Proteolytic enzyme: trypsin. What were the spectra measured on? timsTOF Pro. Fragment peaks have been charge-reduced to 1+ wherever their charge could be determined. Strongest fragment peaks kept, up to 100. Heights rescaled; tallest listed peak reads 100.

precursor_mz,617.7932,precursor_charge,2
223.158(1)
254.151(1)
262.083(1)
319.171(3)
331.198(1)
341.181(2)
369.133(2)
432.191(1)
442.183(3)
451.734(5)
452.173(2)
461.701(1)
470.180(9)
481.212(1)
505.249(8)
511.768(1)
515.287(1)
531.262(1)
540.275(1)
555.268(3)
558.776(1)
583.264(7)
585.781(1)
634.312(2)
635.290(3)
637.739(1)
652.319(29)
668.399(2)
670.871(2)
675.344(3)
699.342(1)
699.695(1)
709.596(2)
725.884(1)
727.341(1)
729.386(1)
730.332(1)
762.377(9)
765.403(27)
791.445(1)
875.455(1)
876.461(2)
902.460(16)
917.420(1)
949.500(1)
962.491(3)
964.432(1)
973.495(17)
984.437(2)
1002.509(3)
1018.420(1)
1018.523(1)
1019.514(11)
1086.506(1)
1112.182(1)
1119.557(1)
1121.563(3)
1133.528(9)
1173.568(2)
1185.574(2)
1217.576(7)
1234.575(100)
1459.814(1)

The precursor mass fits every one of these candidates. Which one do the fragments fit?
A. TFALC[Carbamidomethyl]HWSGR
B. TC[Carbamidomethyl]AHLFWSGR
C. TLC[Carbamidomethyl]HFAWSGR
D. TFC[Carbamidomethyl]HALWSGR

Best fit: B

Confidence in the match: 99%
Peak labels:
1234.575  precursor
652.319  y5
765.403  y6
973.495  y8
902.460  y7
1133.528  y9
470.180  b4
505.249  y4
583.264  b5
451.734  y7(2+)
555.268  a5
319.171  y3
442.183  a4
635.290  y5-NH3
452.173  b4-H2O
369.133  int C[Carbamidomethyl]AH
634.312  y5-H2O
262.083  b2
730.332  b6